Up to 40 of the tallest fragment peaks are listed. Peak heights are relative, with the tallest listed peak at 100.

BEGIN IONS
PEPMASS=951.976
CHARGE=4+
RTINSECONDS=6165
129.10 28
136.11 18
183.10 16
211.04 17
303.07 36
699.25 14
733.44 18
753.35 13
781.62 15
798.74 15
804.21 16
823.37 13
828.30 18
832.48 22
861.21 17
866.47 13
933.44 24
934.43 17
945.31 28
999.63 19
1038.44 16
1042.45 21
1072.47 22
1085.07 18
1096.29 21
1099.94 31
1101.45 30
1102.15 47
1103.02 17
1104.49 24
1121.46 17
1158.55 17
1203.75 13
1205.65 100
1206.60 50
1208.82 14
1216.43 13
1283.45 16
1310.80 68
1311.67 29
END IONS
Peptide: IESAQAVEEVEPLPDDYYTRPINLTEVTTLDQR
Estimated probability: 90%
Mods: none; Elemental formula: C166H262N42O60; Monoisotopic mass: 3803.8741 Da; Matched intensity: 41%; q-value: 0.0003; Source protein: Dynactin subunit 4 (dctn4.L, A0A974DC66); Protein positions: 223-255; Organism: Xenopus laevis
Ion assignments: 1205.65 -> y_20^2 | 1310.80 -> y_22^2 | 303.07 -> y_2 | 1099.94 -> y_18^2 | 832.48 -> y_7 | 1042.45 -> y_17^2 | 136.11 -> immonium Y | 733.44 -> y_6 | 828.30 -> b_8 | 1158.55 -> y_10-NH3 | 804.21 -> y_20^3 or b_15^2 | 1038.44 -> b_10-H2O | 699.25 -> b_7

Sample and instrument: The sample was sourced from Xenopus laevis. enzyme=trypsin. Acquisition: HCD on Orbitrap Fusion. The fragment scans are low resolution (about ±0.5 m/z).